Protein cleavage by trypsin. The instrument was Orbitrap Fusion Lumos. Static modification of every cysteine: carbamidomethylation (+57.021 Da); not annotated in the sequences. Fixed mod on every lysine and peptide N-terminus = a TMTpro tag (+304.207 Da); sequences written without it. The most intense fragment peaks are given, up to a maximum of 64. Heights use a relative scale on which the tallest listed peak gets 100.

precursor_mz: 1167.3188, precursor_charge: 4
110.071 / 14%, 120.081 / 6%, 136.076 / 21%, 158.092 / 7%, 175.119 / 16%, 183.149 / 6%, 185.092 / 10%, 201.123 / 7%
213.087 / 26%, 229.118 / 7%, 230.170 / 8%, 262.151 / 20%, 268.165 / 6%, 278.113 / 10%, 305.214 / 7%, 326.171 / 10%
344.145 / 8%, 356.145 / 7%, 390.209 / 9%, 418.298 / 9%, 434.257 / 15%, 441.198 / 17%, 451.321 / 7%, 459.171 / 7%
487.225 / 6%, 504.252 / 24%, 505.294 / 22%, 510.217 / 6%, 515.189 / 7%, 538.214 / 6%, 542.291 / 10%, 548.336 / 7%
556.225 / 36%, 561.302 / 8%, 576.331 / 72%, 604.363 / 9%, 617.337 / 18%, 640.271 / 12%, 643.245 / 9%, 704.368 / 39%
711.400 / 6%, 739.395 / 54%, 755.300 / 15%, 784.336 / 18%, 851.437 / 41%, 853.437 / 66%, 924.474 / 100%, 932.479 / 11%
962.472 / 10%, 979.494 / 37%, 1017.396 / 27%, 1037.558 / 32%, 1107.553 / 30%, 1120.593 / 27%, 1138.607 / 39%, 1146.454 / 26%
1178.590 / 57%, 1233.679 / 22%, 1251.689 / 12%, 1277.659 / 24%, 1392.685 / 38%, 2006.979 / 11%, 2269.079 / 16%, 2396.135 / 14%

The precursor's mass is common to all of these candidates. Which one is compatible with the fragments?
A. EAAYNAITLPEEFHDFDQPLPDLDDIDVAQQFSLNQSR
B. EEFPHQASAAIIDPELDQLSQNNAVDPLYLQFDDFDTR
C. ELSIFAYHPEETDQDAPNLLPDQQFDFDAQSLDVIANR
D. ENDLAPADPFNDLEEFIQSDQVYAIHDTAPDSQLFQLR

EAAYNAITLPEEFHDFDQPLPDLDDIDVAQQFSLNQSR, choice A.

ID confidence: very strong, 99%
Labelled peaks:
175.119,y(1)
262.151,y(2)
390.209,y(3)
504.252,y(4)
617.337,y(5)
704.368,y(6)
851.437,y(7)
979.494,y(8)
1107.553,y(9)
1178.590,y(10)
1277.659,y(11)
1392.685,y(12)
434.257,b(1)
505.294,b(2)
576.331,b(3)
739.395,b(4)
853.437,b(5)
924.474,b(6)
1037.558,b(7)
1138.607,b(8)
1251.689,b(9)
2396.135,b(18)
158.092,y(1)-NH3
487.225,y(4)-NH3
962.472,y(8)-NH3
1120.593,b(8)-H2O
1233.679,b(9)-H2O
548.336,a(3)
711.400,a(4)
185.092,int PD-CO
201.123,int SL
213.087,int PD
229.118,int DL
278.113,int YN
326.171,int LPD
344.145,int DLD
356.145,int PEE
441.198,int PDLD
459.171,int DLDD
515.189,int HDFD
556.225,int PDLDD
640.271,int PEEFH
755.300,int PEEFHD
110.071,imm. H
120.081,imm. F
136.076,imm. Y
305.214,tag ion